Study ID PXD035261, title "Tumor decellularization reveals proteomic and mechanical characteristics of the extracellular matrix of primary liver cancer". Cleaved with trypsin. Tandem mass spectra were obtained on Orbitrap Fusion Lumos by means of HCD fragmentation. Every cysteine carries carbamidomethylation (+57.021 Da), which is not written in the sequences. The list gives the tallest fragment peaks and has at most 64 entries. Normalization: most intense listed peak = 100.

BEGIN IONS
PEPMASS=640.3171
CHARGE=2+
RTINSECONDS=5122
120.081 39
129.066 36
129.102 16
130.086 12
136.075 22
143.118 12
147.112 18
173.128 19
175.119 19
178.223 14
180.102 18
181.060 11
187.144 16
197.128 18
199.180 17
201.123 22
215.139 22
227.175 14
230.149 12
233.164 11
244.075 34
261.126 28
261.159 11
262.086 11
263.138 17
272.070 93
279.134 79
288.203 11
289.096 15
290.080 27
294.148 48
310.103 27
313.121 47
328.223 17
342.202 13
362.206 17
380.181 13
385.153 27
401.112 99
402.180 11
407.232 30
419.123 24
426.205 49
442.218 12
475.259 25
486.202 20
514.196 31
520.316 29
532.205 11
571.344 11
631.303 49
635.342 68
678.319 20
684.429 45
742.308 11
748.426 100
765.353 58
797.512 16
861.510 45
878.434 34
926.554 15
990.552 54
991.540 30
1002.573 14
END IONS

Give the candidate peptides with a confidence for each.
ECEILDIIM(ox)K [confident]

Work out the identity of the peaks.
129.102 = y1-H2O, 130.086 = y1-NH3, 147.112 = y1, 199.180 = internal IL-CO, 227.175 = internal IL, 230.149 = y2-CH4SO, 261.126 = internal IM(ox), 262.086 = a2, 272.070 = b2-H2O, 290.080 = b2, 294.148 = y2, 342.202 = internal ILD, 401.112 = b3-H2O, 407.232 = y3, 419.123 = b3, 514.196 = b4-H2O, 520.316 = y4, 532.205 = b4, 571.344 = y5-CH4SO, 635.342 = y5, 684.429 = y6-CH4SO, 742.308 = b6-H2O, 748.426 = y6, 797.512 = y7-CH4SO, 861.510 = y7, 926.554 = y8-CH4SO, 990.552 = y8

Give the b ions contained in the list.
b2, b3 and b4.

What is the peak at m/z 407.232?
Assignment for m/z 407.232: y3, i.e. the last 3 residues (IMK), charge 1+.

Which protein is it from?
Collagen alpha-1(VI) chain (COL6A1, P12109), residues 593 to 602.

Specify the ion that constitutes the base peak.
The peak at m/z 748.426 comes from y6, that is, the last 6 residues (LDIIMK), charge 1+.